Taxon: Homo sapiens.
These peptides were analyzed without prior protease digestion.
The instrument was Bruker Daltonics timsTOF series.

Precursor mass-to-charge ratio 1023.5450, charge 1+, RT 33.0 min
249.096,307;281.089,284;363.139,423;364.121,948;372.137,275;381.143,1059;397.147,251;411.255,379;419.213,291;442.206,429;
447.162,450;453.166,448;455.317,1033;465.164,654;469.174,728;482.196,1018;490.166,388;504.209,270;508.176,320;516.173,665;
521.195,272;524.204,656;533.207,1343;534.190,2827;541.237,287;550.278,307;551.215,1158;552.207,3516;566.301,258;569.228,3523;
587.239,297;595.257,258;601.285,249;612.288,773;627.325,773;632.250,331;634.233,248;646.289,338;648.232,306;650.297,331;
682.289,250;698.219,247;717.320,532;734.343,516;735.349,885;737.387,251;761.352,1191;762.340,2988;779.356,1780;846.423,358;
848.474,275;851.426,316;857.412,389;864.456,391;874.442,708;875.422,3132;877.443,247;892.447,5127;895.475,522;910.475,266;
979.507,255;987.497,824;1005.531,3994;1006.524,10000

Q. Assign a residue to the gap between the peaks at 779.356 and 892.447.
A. The two peaks differ by 113.091; this matches leucine or isoleucine (L/I), residue mass 113.084.

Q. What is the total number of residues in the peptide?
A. It has 9 residues.

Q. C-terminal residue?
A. Leucine or isoleucine [L/I].

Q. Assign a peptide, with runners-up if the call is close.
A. QHDTSPLLL, probability 0.99

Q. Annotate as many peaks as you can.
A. 455.317 [y4] | 895.475 [y8] | 381.143 [b3 +QHD] | 482.196 [b4 +T] | 569.228 [b5 +S] | 779.356 [b7 +PL] | 892.447 [b8 +L] | 877.443 [y8-H2O] | 465.164 [b4-NH3] | 551.215 [b5-H2O] | 552.207 [b5-NH3] | 761.352 [b7-H2O] | 762.340 [b7-NH3] | 874.442 [b8-H2O] | 875.422 [b8-NH3] | 541.237 [a5] | 864.456 [a8] | 1005.531 [parent-H2O] | 1006.524 [parent-NH3] | 411.255 [SPLL internal]

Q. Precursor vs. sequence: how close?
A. Calculated m/z 1023.5469 implies an error of -1.9 ppm.

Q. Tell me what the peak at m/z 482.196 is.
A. The ion observed at m/z 482.196 is b4. It represents the first 4 residues (QHDT), charge 1+.

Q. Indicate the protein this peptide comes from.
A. TRAF-interacting protein with FHA domain-containing protein B (TIFAB, Q6ZNK6), residues 30 to 38.

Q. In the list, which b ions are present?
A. b3, b4, b5, b7 and b8.